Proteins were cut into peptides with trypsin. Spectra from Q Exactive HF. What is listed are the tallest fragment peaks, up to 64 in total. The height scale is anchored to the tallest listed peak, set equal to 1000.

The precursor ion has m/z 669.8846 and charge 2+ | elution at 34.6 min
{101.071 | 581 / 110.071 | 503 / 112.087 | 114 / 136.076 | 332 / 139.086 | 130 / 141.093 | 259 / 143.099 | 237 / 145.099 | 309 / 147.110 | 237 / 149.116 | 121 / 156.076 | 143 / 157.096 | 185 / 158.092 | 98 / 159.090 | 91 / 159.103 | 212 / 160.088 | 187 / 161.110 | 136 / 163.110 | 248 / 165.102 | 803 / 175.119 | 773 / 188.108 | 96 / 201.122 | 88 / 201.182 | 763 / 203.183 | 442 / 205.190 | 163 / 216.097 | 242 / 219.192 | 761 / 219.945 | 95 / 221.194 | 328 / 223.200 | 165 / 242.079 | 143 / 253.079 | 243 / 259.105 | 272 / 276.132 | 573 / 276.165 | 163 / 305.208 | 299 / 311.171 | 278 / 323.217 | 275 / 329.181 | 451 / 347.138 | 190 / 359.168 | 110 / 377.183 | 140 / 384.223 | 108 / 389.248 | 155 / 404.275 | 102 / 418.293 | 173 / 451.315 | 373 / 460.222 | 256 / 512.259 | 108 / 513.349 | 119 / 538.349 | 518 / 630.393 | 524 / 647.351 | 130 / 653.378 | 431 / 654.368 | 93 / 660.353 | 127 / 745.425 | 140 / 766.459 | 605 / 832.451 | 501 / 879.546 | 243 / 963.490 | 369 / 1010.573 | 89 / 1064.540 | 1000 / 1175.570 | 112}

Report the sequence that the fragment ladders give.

The precursor ion at m/z 669.8846 carries charge 2+, so its neutral mass is 1337.755 Da.

Stepping through the y ions from the C-terminus, beginning from water plus a proton (19.018):
y1 451.315: +432.297 = K(+304.21)
y2 538.349: +87.034 = S
y3 653.378: +115.029 = D
y4 766.459: +113.081 = L/I
y5 879.546: +113.087 = L/I
y6 1010.573: +131.027 = M
From the final y ion to the whole peptide (MH+): 328.19 = a gap, left open

We read the b series from the N-terminus, starting from a proton (1.007):
b2 201.122: +200.115 = a gap consistent with L/I + S, or T + V
b3 329.181: +128.059 = Q
b4 460.222: +131.041 = M

What the steps support is [200.115 Da]QMLLDSK[+304.2054]; they leave the rest open. Any L could be I.

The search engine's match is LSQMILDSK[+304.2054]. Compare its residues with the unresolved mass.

The gap of 200.115 is LS, calculated 200.116.
Calculated mass 1337.753 Da; observed 1337.755 Da.

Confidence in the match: very high
Matched peaks: 101.071 [Imm-Q], 201.122 [b2], 311.171 [b3-H2O], 329.181 [b3], 451.315 [y1], 460.222 [b4], 538.349 [y2], 653.378 [y3], 766.459 [y4], 879.546 [y5], 1010.573 [y6]